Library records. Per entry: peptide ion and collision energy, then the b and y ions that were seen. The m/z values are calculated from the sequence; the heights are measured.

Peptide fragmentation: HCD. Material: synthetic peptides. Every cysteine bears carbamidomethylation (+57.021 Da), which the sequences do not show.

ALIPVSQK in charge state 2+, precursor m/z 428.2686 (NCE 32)
671.409, 18 [y6]
558.325, 100 [y5]
461.272, 8 [y4]
362.203, 35 [y3]
336.208, 2 [y6^2+]
298.213, 3 [b3]
279.666, 25 [y5^2+]
275.171, 5 [y2]
185.128, 43 [b2]
147.113, 5 [y1]

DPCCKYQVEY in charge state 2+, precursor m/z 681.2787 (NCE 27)
1180.476, 17 [b9]
1149.470, 8 [y8]
1051.434, 50 [b8]
989.440, 12 [y7]
952.365, 48 [b7]
829.409, 9 [y6]
824.307, 13 [b6]
661.243, 14 [b5]
623.765, 25 [y9^2+]
590.742, 40 [b9^2+]
533.148, 13 [b4]
526.220, 44 [b8^2+]
476.686, 45 [b7^2+]
410.192, 10 [y3]
373.118, 26 [b3]
311.124, 30 [y2]
213.087, 13 [b2]
182.081, 100 [y1]

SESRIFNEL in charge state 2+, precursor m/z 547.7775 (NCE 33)
1007.516, 2 [y8]
963.453, 61 [b8]
878.473, 49 [y7]
834.410, 100 [b7]
791.441, 5 [y6]
720.367, 55 [b6]
573.299, 28 [b5]
522.256, 1 [y4]
482.230, 4 [b8^2+]
460.215, 38 [b4]
417.709, 4 [b7^2+]
375.187, 3 [y3]
360.687, 1 [b6^2+]
304.114, 1 [b3]
287.153, 1 [b5^2+]
261.145, 3 [y2]
217.082, 33 [b2]
132.102, 40 [y1]

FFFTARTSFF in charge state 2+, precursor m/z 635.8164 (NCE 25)
1123.557, 8 [y9]
1105.547, 11 [b9]
976.489, 100 [y8]
958.478, 18 [b8]
871.446, 2 [b7]
829.420, 39 [y7]
770.398, 4 [b6]
728.373, 16 [y6]
657.336, 6 [y5]
614.297, 1 [b5]
562.282, 1 [y9^2+]
553.277, 4 [b9^2+]
543.260, 2 [b4]
501.234, 1 [y4]
488.748, 6 [y8^2+]
479.743, 4 [b8^2+]
442.213, 5 [b3]
313.155, 9 [y2]
295.144, 41 [b2]
166.086, 12 [y1]

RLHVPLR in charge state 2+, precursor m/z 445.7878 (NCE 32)
734.467, 30 [y6]
716.457, 37 [b6]
621.383, 25 [y5]
506.320, 48 [b4]
484.324, 10 [y4]
385.256, 20 [y3]
367.737, 9 [y6^2+]
358.732, 5 [b6^2+]
311.195, 16 [y5^2+]
175.119, 100 [y1]

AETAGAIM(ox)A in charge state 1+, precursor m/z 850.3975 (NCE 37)
501.230, 31 [b6]
430.193, 25 [b5]
350.174, 29 [y3]
302.135, 22 [b3]
237.090, 100 [y2]
201.087, 55 [b2]